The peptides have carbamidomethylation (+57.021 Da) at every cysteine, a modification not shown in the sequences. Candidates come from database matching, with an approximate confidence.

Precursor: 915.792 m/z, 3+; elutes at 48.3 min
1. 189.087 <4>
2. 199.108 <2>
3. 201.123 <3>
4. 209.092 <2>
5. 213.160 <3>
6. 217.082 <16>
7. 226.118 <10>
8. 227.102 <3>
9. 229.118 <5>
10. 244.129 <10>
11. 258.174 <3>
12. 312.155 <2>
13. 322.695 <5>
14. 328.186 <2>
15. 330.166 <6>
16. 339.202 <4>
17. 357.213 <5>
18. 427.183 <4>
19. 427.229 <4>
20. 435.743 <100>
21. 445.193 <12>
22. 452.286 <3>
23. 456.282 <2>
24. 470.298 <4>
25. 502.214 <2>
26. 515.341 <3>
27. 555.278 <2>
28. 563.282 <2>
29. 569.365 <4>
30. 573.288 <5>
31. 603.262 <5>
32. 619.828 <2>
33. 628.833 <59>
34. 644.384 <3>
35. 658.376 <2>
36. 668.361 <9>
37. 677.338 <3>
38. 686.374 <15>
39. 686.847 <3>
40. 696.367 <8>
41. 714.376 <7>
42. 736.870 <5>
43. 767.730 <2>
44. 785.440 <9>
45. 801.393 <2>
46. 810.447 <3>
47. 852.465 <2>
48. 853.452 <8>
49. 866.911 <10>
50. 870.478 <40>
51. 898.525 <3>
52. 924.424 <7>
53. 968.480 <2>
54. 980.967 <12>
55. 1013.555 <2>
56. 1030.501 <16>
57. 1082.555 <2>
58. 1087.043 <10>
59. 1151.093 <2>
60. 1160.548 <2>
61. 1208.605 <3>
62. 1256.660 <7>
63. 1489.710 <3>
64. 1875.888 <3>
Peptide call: TDLDKLVIDMETN(deam)GTLDPEEAIRR - very strong
Intensity explained: 91%; Bond coverage: 14 of 23; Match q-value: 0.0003; Protein match: DNA-directed RNA polymerase subunit alpha (rpoA, B6EPU9); Residues: 196-219; Organism: Aliivibrio salmonicida; Precursor neutral mass: 2744.354 Da
Peaks accounted for: 189.087 (a2), 199.108 (internal PE-CO), 201.123 (internal DL-CO), 209.092 (internal PE-H2O), 213.160 (internal LV), 217.082 (b2), 227.102 (internal PE), 229.118 (internal DL), 244.129 (internal DK), 258.174 (y4 2+), 312.155 (b3-H2O), 322.695 (y5 2+), 328.186 (internal VID), 330.166 (b3), 357.213 (internal LDK), 427.183 (b4-H2O), 427.229 (y7-NH3 2+), 435.743 (y7 2+), 445.193 (b4), 456.282 (internal DKLV), 470.298 (internal LDKL), 515.341 (y4), 555.278 (b5-H2O), 573.288 (b5), 619.828 (y11-H2O 2+), 628.833 (y11 2+), 644.384 (y5), 658.376 (a6), 668.361 (b6-H2O), 677.338 (y12-H2O 2+), 686.374 (b6), 696.367 (internal PEEAIR), 736.870 (y13 2+), 785.440 (b7), 801.393 (y14 2+), 852.465 (y7-H2O), 853.452 (y7-NH3), 866.911 (y15 2+), 870.478 (y7), 898.525 (b8), 924.424 (y16 2+), 968.480 (y8-NH3), 980.967 (y17 2+), 1013.555 (b9), 1030.501 (y18 2+), 1087.043 (y19 2+), 1151.093 (y20 2+), 1208.605 (y21 2+), 1256.660 (y11), 1489.710 (b13), 1875.888 (b17)

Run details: Sample species: Aliivibrio salmonicida LFI1238. The study tests whether the fish pathogen Aliivibrio salmonicida LFI1238 can degrade and use chitin despite gene decay in its chitinolytic pathway. Proteomics was done on cultures grown on beta-chitin as the sole carbon source, split into supernatant, cell pellet and substrate-bound fractions, to detect the chitinase and lytic polysaccharide monooxygenases. Conditions of this sample: strain: LFI1238; medium: minimal medium with 1% beta-chitin as sole carbon source; time: mid-exponential phase. Enzymatic digestion was performed using trypsin. The instrument was Q Exactive, and the fragmentation method was HCD.